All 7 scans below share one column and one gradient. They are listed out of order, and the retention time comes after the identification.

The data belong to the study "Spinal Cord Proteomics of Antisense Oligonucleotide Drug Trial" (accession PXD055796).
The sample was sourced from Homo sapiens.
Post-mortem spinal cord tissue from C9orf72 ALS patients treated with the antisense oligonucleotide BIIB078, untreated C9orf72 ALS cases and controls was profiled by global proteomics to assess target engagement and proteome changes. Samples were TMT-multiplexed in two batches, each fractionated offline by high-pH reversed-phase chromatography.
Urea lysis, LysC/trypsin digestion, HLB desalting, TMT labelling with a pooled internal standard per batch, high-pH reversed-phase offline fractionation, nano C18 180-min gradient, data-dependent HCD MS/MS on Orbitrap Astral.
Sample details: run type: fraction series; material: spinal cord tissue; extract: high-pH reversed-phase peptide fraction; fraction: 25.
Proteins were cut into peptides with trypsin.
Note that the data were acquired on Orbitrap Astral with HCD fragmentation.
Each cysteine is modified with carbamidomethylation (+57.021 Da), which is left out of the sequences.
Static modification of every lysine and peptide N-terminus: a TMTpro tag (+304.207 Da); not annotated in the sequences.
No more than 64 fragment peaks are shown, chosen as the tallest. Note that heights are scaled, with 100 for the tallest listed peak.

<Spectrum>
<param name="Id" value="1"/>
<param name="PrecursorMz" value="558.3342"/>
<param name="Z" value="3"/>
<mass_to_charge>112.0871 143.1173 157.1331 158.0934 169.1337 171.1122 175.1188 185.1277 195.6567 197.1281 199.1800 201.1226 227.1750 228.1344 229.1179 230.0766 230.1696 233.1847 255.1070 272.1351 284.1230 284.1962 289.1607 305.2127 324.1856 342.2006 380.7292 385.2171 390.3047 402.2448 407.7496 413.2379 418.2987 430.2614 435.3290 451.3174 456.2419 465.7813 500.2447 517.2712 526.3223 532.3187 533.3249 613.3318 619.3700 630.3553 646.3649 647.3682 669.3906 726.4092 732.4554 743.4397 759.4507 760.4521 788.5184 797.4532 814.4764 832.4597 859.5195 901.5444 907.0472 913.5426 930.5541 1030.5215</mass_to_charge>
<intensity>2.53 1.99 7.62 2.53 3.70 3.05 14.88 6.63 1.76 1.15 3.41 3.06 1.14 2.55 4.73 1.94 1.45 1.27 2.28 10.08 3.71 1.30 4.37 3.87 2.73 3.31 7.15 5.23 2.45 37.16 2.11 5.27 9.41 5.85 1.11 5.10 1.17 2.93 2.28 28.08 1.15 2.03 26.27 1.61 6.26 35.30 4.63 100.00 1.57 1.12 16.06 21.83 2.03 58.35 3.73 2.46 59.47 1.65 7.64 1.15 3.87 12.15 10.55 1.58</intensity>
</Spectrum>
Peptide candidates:
1. LDNLVAILDINR, 0.99
Matched peaks: 647.3682 b3, 814.4764 y7, 760.4521 b4, 402.2448 y3, 630.3553 y5, 517.2712 y4, 533.3249 b2, 743.4397 y6, 732.4554 a4, 175.1188 y1, 913.5426 y8, 930.5541 b6, 272.1351 y2-NH3, 418.2987 b1, 859.5195 b5, 157.1331 int AI-CO, 185.1277 int AI, 619.3700 a3, 413.2379 int AILD, 385.2171 y3-NH3, 229.1179 int LD, 289.1607 y2, 305.2127 whole tag, 199.1800 int IL-CO, 342.2006 int ILD, 201.1226 int LD-CO, 171.1122 int VA, 228.1344 int NL, 158.0934 y1-NH3, 112.0871 immonium R-NH3, 797.4532 y7-NH3, 390.3047 a1, 500.2447 y4-NH3, 143.1173 int VA-CO, 230.0766 int DN, 613.3318 y5-NH3, 284.1962 int LVA, 456.2419 int LDIN, 227.1750 int IL, 726.4092 y6-NH3
RT: 15.0 min

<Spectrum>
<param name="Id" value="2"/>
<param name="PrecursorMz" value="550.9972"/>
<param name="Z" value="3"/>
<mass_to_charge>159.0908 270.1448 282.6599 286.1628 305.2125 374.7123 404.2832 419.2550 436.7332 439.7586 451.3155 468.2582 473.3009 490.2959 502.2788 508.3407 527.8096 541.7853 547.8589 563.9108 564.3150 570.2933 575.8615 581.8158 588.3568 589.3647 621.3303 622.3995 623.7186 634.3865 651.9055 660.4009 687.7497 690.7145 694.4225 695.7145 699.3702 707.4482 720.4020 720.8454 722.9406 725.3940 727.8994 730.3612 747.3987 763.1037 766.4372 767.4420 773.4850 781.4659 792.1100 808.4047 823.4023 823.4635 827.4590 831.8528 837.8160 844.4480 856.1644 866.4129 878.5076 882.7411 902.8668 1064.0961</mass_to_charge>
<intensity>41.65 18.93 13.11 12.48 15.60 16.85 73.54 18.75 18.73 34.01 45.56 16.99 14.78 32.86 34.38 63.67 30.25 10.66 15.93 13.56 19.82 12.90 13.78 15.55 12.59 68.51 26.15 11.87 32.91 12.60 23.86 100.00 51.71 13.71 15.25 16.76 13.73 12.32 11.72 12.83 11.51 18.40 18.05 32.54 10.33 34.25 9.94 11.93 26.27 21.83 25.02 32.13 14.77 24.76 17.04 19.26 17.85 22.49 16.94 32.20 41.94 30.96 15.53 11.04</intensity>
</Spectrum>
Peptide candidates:
1. GGAVAIPSWGK, 0.99
Matched peaks: 660.4009 b5, 589.3647 b4, 508.3407 y2, 878.5076 y5, 159.0908 immonium W, 439.7586 y5 2+, 490.2959 b3, 773.4850 b6, 419.2550 b2, 305.2125 whole tag, 694.4225 y3
RT: 8.4 min

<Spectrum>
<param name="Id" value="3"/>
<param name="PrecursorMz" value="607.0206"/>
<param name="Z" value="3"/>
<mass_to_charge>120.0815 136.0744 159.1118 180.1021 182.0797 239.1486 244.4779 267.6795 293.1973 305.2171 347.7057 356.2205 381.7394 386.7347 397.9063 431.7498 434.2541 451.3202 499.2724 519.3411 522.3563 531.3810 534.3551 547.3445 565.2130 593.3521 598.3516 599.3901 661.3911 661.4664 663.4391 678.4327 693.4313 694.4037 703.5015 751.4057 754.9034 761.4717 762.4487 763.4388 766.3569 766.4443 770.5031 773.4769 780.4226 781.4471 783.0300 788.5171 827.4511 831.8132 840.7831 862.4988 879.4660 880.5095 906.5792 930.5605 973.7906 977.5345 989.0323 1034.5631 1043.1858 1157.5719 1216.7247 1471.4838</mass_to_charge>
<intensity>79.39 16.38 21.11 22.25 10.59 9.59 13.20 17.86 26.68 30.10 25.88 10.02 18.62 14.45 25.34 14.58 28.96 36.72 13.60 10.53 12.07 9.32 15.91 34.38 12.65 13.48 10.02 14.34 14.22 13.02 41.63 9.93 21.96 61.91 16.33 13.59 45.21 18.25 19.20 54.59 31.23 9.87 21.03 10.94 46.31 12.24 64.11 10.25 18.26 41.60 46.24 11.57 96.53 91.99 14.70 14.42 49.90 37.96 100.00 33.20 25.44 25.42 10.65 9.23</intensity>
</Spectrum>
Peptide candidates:
1. EIFSVLDLM[+15.9949]K, 0.99
Matched peaks: 880.5095 b5, 120.0815 immonium F, 694.4037 b3, 763.4388 b4-H2O, 451.3202 y1, 547.3445 b2, 434.2541 b1, 347.7057 y3-NH3 2+, 693.4313 y3-H2O, 534.3551 y2-CH4SO, 781.4471 b4, 862.4988 b5-H2O, 519.3411 a2, 356.2205 y3 2+, 598.3516 y2
RT: 13.9 min

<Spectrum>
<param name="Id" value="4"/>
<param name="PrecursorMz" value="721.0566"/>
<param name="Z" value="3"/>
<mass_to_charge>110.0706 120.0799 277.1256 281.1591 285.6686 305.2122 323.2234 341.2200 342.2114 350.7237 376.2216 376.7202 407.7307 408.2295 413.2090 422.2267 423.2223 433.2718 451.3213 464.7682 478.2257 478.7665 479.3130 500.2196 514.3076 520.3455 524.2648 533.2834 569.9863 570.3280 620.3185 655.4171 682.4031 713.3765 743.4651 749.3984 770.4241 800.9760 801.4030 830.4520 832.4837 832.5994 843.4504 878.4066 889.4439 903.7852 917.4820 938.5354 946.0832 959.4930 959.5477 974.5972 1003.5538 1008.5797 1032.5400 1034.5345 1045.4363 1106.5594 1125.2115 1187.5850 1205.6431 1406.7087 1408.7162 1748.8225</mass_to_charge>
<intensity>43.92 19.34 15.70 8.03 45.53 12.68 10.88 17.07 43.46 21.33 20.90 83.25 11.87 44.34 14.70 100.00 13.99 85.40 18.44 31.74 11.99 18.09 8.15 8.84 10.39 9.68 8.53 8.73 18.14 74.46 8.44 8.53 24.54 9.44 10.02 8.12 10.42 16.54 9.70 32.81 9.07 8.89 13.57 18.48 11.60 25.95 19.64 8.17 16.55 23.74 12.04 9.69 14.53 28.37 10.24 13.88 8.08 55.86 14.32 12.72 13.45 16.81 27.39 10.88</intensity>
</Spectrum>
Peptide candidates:
1. QHLCLVFEPLSMNLR, 0.99
Matched peaks: 422.2267 b4 2+, 433.2718 b1, 570.3280 b2, 1106.5594 y9, 285.6686 b2 2+, 110.0706 immonium H, 342.2114 b3 2+, 830.4520 y7, 959.4930 y8, 120.0799 immonium F, 478.7665 b5 2+, 843.4504 b4, 1205.6431 y10, 305.2122 whole tag, 533.2834 y4, 524.2648 int HLCL, 655.4171 a3, 620.3185 y5
RT: 12.1 min

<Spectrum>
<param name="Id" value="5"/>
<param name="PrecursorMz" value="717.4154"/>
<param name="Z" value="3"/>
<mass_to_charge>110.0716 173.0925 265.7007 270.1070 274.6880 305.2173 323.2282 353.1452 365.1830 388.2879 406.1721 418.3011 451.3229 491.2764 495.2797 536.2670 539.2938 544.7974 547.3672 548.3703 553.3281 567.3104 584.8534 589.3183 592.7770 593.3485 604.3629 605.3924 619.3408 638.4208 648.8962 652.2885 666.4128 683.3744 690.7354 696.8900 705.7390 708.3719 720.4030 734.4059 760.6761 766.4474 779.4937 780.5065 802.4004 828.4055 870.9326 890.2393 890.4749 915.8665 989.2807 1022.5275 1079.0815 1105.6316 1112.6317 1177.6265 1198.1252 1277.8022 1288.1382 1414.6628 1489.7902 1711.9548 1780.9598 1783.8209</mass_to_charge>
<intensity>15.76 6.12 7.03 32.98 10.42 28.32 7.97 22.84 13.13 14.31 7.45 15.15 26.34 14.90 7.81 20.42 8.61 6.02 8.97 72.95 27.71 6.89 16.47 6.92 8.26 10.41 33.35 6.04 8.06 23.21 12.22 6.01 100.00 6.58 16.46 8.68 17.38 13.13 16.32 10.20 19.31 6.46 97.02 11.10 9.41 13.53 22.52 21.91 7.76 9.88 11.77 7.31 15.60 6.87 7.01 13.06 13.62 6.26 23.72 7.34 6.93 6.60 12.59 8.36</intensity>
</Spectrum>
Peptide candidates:
1. FTLLPPTSPGDTAPK, 0.99
Matched peaks: 666.4128 b3, 779.4937 b4, 548.3703 y2, 270.1070 int PGD, 553.3281 b2, 451.3229 y1, 638.4208 a3, 1177.6265 y9, 274.6880 y2 2+, 734.4059 y12-NH3 2+, 495.2797 y7 2+, 589.3183 y9 2+
RT: 11.0 min

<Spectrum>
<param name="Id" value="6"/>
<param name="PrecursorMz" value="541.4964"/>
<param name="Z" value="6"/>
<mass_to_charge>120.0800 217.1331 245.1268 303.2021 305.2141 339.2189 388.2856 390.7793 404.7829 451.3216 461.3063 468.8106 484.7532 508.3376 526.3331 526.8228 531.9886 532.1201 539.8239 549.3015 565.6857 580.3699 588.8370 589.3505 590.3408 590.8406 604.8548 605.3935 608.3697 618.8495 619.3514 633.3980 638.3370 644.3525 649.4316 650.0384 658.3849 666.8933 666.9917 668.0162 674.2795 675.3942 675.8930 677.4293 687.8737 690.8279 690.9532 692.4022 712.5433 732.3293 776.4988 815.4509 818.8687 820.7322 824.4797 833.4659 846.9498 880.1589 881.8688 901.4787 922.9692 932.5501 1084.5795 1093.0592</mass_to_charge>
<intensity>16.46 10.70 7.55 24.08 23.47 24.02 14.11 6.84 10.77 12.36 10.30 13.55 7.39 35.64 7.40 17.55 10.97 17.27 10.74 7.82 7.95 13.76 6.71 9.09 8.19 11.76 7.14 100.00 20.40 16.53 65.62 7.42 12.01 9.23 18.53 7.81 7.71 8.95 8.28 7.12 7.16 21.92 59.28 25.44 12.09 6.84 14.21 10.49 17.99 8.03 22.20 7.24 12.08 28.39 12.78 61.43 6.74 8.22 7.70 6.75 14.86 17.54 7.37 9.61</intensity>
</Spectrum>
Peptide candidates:
1. KAQDEGLLSDVVPFKVPGK, 0.99
Matched peaks: 605.3935 y3, 619.3514 b6 2+, 833.4659 b10 2+, 675.8930 b7 2+, 508.3376 y2, 677.4293 int PFK, 303.2021 y3 2+, 305.2141 whole tag, 776.4988 int VPFK, 932.5501 b12 2+, 120.0800 immonium F, 690.9532 y7 2+, 468.8106 b3 2+, 824.4797 b10-H2O 2+, 451.3216 y1, 590.8406 b5 2+, 404.7829 b2 2+, 217.1331 int PF-CO, 666.8933 b7-H2O 2+, 245.1268 int PF, 526.3331 b4 2+
RT: 11.6 min

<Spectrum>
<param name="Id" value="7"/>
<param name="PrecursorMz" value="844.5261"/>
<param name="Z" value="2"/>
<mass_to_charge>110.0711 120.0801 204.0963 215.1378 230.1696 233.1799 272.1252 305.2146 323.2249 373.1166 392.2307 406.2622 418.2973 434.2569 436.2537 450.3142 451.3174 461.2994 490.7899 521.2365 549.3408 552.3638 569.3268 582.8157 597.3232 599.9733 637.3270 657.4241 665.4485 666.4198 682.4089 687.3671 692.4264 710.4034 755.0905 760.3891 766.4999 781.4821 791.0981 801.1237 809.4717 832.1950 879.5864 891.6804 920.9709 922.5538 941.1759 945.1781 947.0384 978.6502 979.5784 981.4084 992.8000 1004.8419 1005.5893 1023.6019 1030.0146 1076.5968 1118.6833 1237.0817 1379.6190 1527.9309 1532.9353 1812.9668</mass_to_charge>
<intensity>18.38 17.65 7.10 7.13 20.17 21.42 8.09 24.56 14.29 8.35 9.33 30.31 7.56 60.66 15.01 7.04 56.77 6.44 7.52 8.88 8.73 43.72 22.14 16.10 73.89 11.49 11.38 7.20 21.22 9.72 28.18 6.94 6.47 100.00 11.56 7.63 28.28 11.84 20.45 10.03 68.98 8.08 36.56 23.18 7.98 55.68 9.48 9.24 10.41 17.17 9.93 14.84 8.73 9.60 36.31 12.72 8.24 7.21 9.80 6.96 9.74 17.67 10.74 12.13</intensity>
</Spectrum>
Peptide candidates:
1. EYLVLTLTK, 0.99
Matched peaks: 710.4034 b3, 597.3232 b2, 809.4717 b4, 434.2569 b1, 451.3174 y1, 922.5538 b5, 552.3638 y2, 879.5864 y5, 1005.5893 b6-H2O, 406.2622 a1, 766.4999 y4, 682.4089 a3, 305.2146 whole tag, 569.3268 a2, 665.4485 y3, 978.6502 y6, 1023.6019 b6, 781.4821 a4, 1118.6833 b7-H2O, 215.1378 int LT
RT: 12.2 min